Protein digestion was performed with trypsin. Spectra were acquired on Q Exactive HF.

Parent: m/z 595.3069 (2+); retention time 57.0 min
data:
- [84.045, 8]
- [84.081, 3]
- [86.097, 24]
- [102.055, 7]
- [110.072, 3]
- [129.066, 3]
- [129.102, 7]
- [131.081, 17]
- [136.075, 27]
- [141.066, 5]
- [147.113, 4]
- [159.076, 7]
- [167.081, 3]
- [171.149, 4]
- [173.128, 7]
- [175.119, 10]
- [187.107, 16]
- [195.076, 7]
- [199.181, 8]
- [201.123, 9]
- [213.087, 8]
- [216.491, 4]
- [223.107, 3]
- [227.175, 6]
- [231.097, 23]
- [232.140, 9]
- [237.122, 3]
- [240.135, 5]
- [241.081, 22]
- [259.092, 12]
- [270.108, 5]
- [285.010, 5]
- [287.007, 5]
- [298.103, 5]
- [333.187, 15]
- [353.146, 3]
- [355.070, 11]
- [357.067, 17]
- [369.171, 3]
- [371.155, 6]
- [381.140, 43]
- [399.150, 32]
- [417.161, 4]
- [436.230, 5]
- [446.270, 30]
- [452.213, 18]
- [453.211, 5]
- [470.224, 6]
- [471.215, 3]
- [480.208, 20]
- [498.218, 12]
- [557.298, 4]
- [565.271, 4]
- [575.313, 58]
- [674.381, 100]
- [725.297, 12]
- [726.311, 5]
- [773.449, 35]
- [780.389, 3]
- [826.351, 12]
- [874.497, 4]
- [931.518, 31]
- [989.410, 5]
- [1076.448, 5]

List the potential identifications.
EEGTVVELTGR [confident]

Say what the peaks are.
y1 175.119; y2 232.140; y3 333.187; y4 446.270; y5 575.313; y6 674.381; y7 773.449; y8 874.497; y9 931.518; b2 259.092; b4 417.161; y5-H2O 557.298; b2-H2O 241.081; b3-H2O 298.103; b4-H2O 399.150; b5-H2O 498.218; a1 102.055; a2 231.097; internal-GT-CO 131.081; internal-GT-H2O 141.066; internal-GT 159.076; internal-TV-CO 173.128; internal-TV 201.123; imm. E-H2O 84.045; imm. L/I 86.097

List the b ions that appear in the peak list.
b2 and b4.

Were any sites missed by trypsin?
No missed sites.